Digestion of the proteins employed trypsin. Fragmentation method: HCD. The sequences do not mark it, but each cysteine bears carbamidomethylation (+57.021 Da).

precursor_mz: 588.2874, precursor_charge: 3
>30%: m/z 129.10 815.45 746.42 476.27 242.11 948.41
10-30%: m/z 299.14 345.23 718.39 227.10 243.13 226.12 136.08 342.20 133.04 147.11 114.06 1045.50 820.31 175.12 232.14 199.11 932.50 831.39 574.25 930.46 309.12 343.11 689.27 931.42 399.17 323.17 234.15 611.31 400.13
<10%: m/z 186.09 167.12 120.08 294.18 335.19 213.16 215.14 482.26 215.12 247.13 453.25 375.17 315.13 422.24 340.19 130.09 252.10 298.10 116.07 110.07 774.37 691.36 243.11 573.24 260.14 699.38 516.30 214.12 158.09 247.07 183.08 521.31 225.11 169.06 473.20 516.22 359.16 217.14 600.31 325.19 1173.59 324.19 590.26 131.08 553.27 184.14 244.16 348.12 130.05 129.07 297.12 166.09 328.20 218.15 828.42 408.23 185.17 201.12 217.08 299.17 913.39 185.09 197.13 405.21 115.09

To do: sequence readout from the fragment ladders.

At charge 3+, a precursor m/z of 588.2874 gives a neutral mass of 1761.840 Da.

The y series goes from the C-terminus, and its starting value is water plus a proton (19.018):
y1 175.12: +156.10 = R
y2 232.14: +57.02 = G
y3 345.23: +113.09 = L/I
y4 476.27: +131.04 = M
y6 718.39: +242.12 = a gap that could be E + L/I, or K + N, or N + Q
y7 815.45: +97.06 = P
y9 1045.50: +230.05 = a mass that would fit D + D
y10 1173.59: +128.09 = K
Between the last y ion and the whole peptide (MH+): 589.26 = a gap (residues unknown)

b series read N-terminus first; origin at a proton (1.007):
b2 260.14: +259.13 = a gap that could be K + M
b3 375.17: +115.03 = D
b5 590.26: +215.09 = a gap that could be N + T, or Q + S
b 948.41: +358.15 = a gap (residues unknown)

Putting the steps together: <259.13>D<215.09>K<230.05>P<242.12>MLGR. This is not a full sequence. Each L may be isoleucine.

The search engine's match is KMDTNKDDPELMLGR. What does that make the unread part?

Gap 259.13 -> KM (259.135)
Gap 215.09 -> TN (215.091)
Gap 230.05 -> DD (230.054)
Gap 242.12 -> EL (242.127)
The whole peptide comes to 1761.839 Da, against 1761.840 measured.

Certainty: 99%
Interpreted peaks: 815.45 [y7], 476.27 [y4], 948.41 [b8], 345.23 [y3], 718.39 [y6], 1045.50 [y9], 175.12 [y1], 232.14 [y2], 375.17 [b3], 340.19 [int PEL], 243.11 [b2-17], 573.24 [b5-17], 260.14 [b2], 158.09 [y1-17], 473.20 [int NKDD], 359.16 [int KDD], 1173.59 [y10], 590.26 [b5], 348.12 [int MDT], 328.20 [y3-17], 408.23 [y7^2+]